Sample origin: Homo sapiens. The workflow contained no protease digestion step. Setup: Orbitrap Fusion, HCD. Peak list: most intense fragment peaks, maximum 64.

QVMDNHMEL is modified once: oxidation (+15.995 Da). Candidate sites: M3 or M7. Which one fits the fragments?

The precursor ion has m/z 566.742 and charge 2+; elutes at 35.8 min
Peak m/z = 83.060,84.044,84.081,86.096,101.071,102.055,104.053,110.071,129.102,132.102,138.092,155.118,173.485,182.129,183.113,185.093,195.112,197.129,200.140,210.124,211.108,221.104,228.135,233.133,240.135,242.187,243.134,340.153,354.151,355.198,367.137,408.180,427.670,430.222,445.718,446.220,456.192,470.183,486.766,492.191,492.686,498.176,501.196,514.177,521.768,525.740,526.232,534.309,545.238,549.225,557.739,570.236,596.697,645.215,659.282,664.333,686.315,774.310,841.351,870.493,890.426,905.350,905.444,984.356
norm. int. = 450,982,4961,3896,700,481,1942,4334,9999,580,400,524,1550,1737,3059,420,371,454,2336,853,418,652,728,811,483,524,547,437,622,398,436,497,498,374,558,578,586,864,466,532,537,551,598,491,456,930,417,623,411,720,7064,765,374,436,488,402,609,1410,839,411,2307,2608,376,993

The site is M7, that is, QVMDNHM(ox)EL. It is M7, and not M3, that fits y3 at 408.180, y5 at 659.282 and y6 at 774.310.

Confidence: 99%
Ions assigned: immonium E-H2O at 84.044, immonium L/I at 86.096, a1 at 101.071, immonium E at 102.055, immonium M at 104.053, immonium H at 110.071, y1 at 132.102, a2 at 200.140, b2-H2O at 210.124, b2-NH3 at 211.108, b2 at 228.135, y2-H2O at 243.134, b6-H2O++ at 354.151, int DNH at 367.137, y3 at 408.180, b7-H2O++ at 427.670, b4-H2O at 456.192, b8-H2O++ at 492.191, b8-NH3++ at 492.686, int MDNH at 498.176, b8++ at 501.196, y4 at 545.238, prec-H2O++ at 557.739, b5-H2O at 570.236, y5 at 659.282, y6 at 774.310, y7-CH4SO at 841.351, y7 at 905.350, b8-NH3 at 984.356